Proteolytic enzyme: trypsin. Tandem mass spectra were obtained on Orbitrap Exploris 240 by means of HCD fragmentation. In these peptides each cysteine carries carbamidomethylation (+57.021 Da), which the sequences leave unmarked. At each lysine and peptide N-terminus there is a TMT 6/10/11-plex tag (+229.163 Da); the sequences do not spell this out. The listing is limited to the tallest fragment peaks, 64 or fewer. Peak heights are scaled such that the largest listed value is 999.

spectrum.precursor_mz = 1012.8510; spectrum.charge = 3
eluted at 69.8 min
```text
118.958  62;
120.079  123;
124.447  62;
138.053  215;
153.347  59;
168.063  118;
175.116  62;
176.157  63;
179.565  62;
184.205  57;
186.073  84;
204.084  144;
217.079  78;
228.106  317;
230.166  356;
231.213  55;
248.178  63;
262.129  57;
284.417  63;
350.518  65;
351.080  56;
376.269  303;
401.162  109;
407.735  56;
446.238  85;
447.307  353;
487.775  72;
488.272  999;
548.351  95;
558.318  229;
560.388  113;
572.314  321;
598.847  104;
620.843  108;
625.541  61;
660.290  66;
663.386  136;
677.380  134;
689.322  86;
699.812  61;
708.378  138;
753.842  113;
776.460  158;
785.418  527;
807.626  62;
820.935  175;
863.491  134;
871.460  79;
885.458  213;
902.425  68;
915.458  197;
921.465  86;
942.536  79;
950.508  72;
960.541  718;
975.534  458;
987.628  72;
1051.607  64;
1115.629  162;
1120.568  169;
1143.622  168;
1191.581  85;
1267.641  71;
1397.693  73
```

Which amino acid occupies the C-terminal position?
Lysine, symbol K.

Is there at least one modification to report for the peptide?
No, nothing to report.

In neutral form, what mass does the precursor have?
In daltons, 3035.531, from (m/z − 1.00728) × 3.

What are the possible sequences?
#1 TDKGDPAPITDAEFCPSSEIAK | 99%

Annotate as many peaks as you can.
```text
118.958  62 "?";
120.079  123 "immonium F";
124.447  62 "?";
138.053  215 "?";
153.347  59 "?";
168.063  118 "?";
175.116  62 "?";
176.157  63 "?";
179.565  62 "?";
184.205  57 "?";
186.073  84 "?";
204.084  144 "?";
217.079  78 "int TD";
228.106  317 "?";
230.166  356 "tag ion";
231.213  55 "?";
248.178  63 "?";
262.129  57 "?";
284.417  63 "?";
350.518  65 "?";
351.080  56 "?";
376.269  303 "y1+";
401.162  109 "int PSSE";
407.735  56 "?";
446.238  85 "b2+";
447.307  353 "y2+";
487.775  72 "?";
488.272  999 "b5++";
548.351  95 "?";
558.318  229 "?";
560.388  113 "y3+";
572.314  321 "b7++";
598.847  104 "?";
620.843  108 "b8++";
625.541  61 "?";
660.290  66 "?";
663.386  136 "?";
677.380  134 "b9++";
689.322  86 "?";
699.812  61 "?";
708.378  138 "?";
753.842  113 "?";
776.460  158 "y5+";
785.418  527 "b11++";
807.626  62 "?";
820.935  175 "b12++";
863.491  134 "y6+";
871.460  79 "?";
885.458  213 "b13++";
902.425  68 "?";
915.458  197 "?";
921.465  86 "?";
942.536  79 "y7-H2O+";
950.508  72 "?";
960.541  718 "y7+";
975.534  458 "b5+";
987.628  72 "?";
1051.607  64 "?";
1115.629  162 "a7+";
1120.568  169 "y8+";
1143.622  168 "b7+";
1191.581  85 "?";
1267.641  71 "y9+";
1397.693  73 "?"
```

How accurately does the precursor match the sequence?
Calculated m/z 1012.8649 implies an error of -13.8 ppm.

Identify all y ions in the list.
y1, y2, y3, y5, y6, y7, y8 and y9.

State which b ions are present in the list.
b2, b5, b7, b8, b9, b11, b12 and b13.

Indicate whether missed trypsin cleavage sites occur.
1 (after K3).